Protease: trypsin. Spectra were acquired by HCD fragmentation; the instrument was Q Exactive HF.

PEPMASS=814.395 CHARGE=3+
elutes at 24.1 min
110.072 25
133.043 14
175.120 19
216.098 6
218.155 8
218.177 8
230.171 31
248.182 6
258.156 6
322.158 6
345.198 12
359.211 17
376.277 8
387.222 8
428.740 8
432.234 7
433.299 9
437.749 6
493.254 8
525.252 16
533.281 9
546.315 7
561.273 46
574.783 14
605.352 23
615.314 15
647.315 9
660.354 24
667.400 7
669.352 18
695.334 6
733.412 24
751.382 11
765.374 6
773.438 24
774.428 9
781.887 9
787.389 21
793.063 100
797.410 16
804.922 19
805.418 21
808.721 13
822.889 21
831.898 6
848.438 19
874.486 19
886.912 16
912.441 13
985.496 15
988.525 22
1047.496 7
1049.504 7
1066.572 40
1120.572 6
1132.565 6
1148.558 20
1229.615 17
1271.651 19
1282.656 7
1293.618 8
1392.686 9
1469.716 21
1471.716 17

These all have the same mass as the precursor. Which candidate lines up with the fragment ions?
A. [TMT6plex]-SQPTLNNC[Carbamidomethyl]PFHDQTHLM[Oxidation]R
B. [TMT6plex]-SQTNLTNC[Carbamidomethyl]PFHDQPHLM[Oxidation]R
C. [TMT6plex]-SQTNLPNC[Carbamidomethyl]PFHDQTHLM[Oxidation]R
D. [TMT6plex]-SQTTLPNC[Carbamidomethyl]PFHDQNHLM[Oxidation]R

It is B, [TMT6plex]-SQTNLTNC[Carbamidomethyl]PFHDQPHLM[Oxidation]R.

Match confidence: secure
Marked peaks: 110.072 Imm-H, 133.043 Imm-C(cam), 175.120 y1, 230.171 intact tag, 258.156 y2-CH4SO, 322.158 y2, 493.254 y8-CH4SO^2, 525.252 y8^2, 546.315 b3, 605.352 y5-CH4SO, 615.314 y10-CH4SO^2, 647.315 y10^2, 660.354 b4, 669.352 y5, 733.412 y6-CH4SO, 765.374 b11^2, 773.438 b5, 793.063 precursor-CH4SO^3, 797.410 y6, 808.721 precursor-NH3^3, 822.889 b12^2, 848.438 y7-CH4SO, 874.486 b6, 886.912 b13^2, 912.441 y7, 985.496 y8-CH4SO, 988.525 b7, 1049.504 y8, 1120.572 a8, 1132.565 y9-CH4SO, 1148.558 b8, 1229.615 y10-CH4SO, 1293.618 y10, 1392.686 b10
Looks chimeric with: [TMT6plex]-DSEPGSSASFGK[TMT6plex] (2+, m/z 813.92): 376.277 y1, 432.234 b2, 433.299 y2, 561.273 b3, 667.400 y4, 1066.572 y9, 1282.656 y11